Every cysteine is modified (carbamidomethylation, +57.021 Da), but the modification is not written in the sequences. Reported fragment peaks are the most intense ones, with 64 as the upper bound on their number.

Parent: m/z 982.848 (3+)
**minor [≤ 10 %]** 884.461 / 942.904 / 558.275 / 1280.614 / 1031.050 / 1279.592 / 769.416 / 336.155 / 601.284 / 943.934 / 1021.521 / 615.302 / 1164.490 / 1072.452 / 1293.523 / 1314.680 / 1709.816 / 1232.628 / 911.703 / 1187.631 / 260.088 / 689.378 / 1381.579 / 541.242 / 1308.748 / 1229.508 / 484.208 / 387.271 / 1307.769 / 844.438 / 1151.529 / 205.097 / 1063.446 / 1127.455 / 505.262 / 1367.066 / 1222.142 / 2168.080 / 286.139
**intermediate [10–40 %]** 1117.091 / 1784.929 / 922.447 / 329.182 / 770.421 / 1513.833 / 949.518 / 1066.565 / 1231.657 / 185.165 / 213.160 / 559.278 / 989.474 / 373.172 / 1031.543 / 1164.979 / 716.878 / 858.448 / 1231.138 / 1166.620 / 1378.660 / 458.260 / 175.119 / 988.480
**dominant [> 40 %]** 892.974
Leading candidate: LSN[Deamidated]GIEVTAYIPGEGHNLQEHSIVLVR
Estimated confidence: 85%
Other candidates: none in contention
Formula: C130H208N36O42 | Theoretical neutral mass: 2945.5247 Da | Matched intensity: 48% | Cleavages seen: 11 of 26 | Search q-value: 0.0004 | Protein: Small ribosomal subunit protein uS12 (rpsL1, O70089) | Residues: 57-83 | Protein's organism: Aquifex aeolicus | Residues the ladder does not order: L1-G4, G13-V24, L25-V26
Peak assignments: 175.12: y1, 387.27: y3, 844.44: y15++, 1784.93: y16, 892.97: y16++, 949.52: y17++, 1031.05: y18++, 1066.57: y19++, 1117.09: y20++, 1166.62: y21++, 1231.14: y22++, 373.17: b4, 615.30: b6, 884.46: y16-NH3++, 1222.14: y22-H2O++, 989.47: b19-NH3++, 185.17: internal-IV-CO, 213.16: internal-IV, 260.09: internal-SN[Deamidated]G, 286.14: internal-N[Deamidated]GI, 336.16: internal-TAY, 1031.54: y18++ isotope

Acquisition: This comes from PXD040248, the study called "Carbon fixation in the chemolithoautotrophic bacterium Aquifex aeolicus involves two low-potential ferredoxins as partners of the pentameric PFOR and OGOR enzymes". Biological source: Aquifex aeolicus. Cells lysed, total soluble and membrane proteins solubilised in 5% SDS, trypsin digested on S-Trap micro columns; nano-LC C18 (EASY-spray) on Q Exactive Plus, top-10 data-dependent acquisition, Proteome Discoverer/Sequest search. enzyme=trypsin. The method of fragmentation was HCD.